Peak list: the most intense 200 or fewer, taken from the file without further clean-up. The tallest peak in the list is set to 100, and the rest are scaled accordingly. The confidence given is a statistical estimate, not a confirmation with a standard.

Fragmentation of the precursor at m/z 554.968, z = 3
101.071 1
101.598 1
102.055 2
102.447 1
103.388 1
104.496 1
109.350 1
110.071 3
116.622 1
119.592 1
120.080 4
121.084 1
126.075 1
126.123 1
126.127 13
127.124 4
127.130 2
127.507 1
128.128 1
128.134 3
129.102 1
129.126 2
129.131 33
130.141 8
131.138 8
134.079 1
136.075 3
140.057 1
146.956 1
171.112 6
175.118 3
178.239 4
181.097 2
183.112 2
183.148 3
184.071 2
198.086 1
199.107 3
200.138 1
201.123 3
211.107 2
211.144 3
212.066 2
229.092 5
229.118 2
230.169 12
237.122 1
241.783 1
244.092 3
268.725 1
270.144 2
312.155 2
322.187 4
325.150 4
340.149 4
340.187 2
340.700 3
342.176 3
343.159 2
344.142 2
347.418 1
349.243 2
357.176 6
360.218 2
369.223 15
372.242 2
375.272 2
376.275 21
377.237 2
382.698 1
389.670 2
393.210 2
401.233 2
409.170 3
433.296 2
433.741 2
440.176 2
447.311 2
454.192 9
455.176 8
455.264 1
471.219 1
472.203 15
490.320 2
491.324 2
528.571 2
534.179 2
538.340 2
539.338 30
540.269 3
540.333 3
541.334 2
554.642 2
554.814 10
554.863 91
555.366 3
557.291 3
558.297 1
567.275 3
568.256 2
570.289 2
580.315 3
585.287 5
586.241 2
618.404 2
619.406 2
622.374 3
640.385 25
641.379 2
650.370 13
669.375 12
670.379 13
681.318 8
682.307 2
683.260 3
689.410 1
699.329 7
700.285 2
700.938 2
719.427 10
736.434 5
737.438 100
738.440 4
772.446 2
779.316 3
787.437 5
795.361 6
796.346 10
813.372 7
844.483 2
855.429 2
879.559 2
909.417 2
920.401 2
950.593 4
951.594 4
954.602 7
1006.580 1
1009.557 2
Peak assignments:
  376.275 y1 +K[TMT6plex]
  539.338 y2 +Y
  640.385 y3 +T
  737.438 y4 +P
  369.223 y4 2+
  244.092 b2 +QD
  357.176 b3 +L
  472.203 b4 +D
  585.287 b5 +I
  699.329 b6 +N
  813.372 b7 +N
  622.374 y3-H2O
  719.427 y4-H2O
  360.218 y4-H2O 2+
  340.149 b3-NH3
  454.192 b4-H2O
  455.176 b4-NH3
  567.275 b5-H2O
  568.256 b5-NH3
  681.318 b6-H2O
  682.307 b6-NH3
  795.361 b7-H2O
  796.346 b7-NH3
  101.071 a1
  557.291 a5
  171.112 int(PT-CO)
  181.097 int(PT-H2O)
  183.148 int(IP-CO)
  199.107 int(PT)
  201.123 int(DL-CO)
  211.144 int(IP)
  229.092 int(NN)
  229.118 int(DL)
  342.176 int(INN)
  343.159 int(DIN)
  344.142 int(DLD)
  455.264 int(INNI)
  136.075 immonium Y
  230.169 whole tag
  126.123 reporter
  126.127 reporter
  127.124 reporter
  127.130 reporter
  128.128 reporter
  128.134 reporter
  129.126 reporter
  129.131 reporter
  130.141 reporter
  131.138 reporter
  558.297 a5 iso1
  738.440 y4 iso1
Hits:
1) QDLDINNIPTYK[TMT6plex] | firm, 99%
Elemental formula: C71[13C]4H120N17[15N]O24
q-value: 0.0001
From protein: Calbindin (CALB1, A0ABI7YP69)
Location: 234-245
Measured neutral mass: 1661.882 Da
Stretches of unproven order: Q1-D2

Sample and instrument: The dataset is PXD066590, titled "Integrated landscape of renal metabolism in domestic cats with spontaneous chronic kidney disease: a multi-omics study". Sample source (organism): Felis catus. Experimental condition: material: kidney cortex. The protein sample was treated with trypsin for digestion. Measured on Orbitrap Fusion Lumos.